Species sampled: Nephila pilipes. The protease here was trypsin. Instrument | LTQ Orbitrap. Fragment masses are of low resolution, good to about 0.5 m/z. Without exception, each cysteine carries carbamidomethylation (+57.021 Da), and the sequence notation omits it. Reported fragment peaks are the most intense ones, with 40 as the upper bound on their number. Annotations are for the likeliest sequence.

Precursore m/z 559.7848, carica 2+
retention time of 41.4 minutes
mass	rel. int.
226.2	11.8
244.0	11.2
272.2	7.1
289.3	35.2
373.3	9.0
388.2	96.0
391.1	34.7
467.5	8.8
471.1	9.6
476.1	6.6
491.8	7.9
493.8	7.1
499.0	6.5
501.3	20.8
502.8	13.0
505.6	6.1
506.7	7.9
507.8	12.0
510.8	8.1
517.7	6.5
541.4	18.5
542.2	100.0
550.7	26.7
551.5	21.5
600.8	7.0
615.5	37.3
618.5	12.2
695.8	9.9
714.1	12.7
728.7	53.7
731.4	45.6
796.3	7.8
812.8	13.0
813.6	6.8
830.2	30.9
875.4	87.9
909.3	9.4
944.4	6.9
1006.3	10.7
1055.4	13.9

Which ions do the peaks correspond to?
226.2 = b2-H2O; 244.0 = b2; 272.2 = y2-NH3; 289.3 = y2; 388.2 = y3; 391.1 = b3; 493.8 = y8-H2O 2+; 501.3 = y4; 502.8 = y8 2+; 550.7 = precursor-H2O 2+; 615.5 = y5; 618.5 = b5; 728.7 = y6; 731.4 = b6; 830.2 = b7; 875.4 = y7; 944.4 = b8

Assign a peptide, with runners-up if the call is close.
1. NEM(+15.99)LNLVNR: 99%

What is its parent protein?
Major ampullate spidroin 3B variant 1 (MaSp3B1, A0A8X6QY90), residues 553 to 561.

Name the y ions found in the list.
y2, y3, y4, y5, y6, y7 and y8.

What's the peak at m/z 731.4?
m/z 731.4 = b6; the first 6 residues (NEMLNL), charge 1+.

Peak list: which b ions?
b2, b3, b5, b6, b7 and b8.